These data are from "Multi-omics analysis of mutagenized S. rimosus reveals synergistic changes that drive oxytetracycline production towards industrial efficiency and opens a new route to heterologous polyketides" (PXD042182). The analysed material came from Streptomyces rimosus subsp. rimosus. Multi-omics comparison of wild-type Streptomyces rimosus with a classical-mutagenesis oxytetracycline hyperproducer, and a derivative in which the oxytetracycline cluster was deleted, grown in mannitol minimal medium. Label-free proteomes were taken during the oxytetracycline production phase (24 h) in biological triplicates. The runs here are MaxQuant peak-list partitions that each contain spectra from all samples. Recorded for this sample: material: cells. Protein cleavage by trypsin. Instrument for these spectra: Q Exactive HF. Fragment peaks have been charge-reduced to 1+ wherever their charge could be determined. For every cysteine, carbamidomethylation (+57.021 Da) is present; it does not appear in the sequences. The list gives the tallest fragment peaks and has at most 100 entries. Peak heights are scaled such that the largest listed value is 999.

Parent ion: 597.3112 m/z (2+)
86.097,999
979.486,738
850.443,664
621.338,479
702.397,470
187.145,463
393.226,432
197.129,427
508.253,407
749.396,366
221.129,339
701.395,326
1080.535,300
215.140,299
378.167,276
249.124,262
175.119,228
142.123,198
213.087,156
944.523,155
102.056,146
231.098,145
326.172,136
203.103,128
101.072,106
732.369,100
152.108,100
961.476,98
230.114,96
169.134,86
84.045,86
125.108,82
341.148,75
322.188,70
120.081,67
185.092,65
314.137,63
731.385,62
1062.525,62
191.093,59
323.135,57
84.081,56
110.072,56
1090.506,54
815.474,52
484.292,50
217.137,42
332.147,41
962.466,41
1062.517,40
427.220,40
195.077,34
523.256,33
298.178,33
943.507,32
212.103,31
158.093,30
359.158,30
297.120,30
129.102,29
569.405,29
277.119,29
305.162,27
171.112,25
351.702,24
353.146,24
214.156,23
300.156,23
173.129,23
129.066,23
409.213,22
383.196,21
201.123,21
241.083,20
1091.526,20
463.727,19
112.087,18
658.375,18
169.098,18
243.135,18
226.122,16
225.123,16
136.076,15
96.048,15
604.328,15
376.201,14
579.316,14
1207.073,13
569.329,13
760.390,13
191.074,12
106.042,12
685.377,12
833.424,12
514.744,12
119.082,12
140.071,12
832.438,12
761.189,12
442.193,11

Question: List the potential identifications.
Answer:
#1 LTETQLDAFR: confident

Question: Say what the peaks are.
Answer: {"immonium E-18": 84.045, "immonium L/I": 86.097, "immonium Q": 101.072, "immonium E": 102.056, "immonium R-17": 112.087, "immonium F": 120.081, "y1-17": 158.093, "y1": 175.119, "a2": 187.145, "b2-18": 197.129, "internal TE-28": 203.103, "internal TQ-18": 212.103, "internal TE-18": 213.087, "b2": 215.140, "internal TQ": 230.114, "internal TE": 231.098, "internal LDA": 300.156, "y2-17": 305.162, "internal TET-18": 314.137, "y2": 322.188, "b3-18": 326.172, "internal TET": 332.147, "internal ETQ-18": 341.148, "internal ETQ": 359.158, "y3-17": 376.201, "y3": 393.226, "b4-18": 427.220, "y4": 508.253, "y5": 621.338, "y6-18": 731.385, "y6-17": 732.369, "y6": 749.396, "y7-18": 832.438, "y7-17": 833.424, "y7": 850.443, "y8-18": 961.476, "y8-17": 962.466, "y8": 979.486, "y9-18": 1062.525, "y9": 1080.535}

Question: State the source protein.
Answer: Pyruvate dehydrogenase E1 component (aceE1, A0ABY3Z6V9), residues 170 to 179.